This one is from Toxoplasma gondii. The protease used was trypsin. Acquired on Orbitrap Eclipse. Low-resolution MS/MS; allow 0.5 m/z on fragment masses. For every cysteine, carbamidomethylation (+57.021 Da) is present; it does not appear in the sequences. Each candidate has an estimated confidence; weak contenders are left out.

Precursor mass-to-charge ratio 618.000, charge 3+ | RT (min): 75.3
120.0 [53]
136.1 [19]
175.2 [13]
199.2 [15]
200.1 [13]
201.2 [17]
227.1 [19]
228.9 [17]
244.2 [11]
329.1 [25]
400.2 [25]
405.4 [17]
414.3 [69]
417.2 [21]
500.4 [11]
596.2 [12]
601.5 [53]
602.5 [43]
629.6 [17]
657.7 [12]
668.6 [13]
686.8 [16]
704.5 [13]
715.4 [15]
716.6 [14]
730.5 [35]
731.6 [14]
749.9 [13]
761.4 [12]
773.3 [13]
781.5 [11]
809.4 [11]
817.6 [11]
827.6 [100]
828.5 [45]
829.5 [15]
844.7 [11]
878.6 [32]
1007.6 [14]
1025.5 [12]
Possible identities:
#1 YADKIAESFPETILVR (high)
Formula: C85H134N20O26
Monoisotopic mass: 1850.9778 Da
Explained intensity: 55%
Bond coverage: 7 of 15
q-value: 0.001
Source protein: Uncharacterized protein (TGME49_278720, S8G199)
Species: Toxoplasma gondii
Precursor neutral mass: 1850.978 Da
Ion assignments: 827.6 = y7+ | 414.3 = y7++ | 601.5 = y5+ | 120.0 = imm. F | 828.5 = y7+ iso1 | 730.5 = y6+ | 878.6 = b8+ | 136.1 = imm. Y | 731.6 = y6+ iso1 | 1007.6 = b9-H2O+ | 175.2 = y1+ | 596.2 = y10++ | 1025.5 = b9+ | 809.4 = y14++ or y7-H2O+ | 500.4 = y4+